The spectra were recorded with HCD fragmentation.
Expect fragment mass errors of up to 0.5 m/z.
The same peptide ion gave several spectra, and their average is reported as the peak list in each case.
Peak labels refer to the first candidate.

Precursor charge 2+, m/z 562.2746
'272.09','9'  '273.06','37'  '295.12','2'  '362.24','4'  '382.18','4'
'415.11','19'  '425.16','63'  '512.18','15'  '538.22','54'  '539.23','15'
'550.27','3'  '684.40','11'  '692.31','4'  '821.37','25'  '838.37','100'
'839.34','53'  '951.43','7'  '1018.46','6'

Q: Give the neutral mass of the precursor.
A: 1122.535 Da; that is (m/z − 1.00728) times 2.

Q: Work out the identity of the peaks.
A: b4-H2O+ 382.18, y3+ 425.16, y4+ 538.22, y4+ isotope 539.23, y6-NH3+ 821.37, y6+ 838.37, y6+ isotope 839.34, y7+ 951.43

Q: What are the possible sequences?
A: DGINWLDYK
Assignment confidence: very strong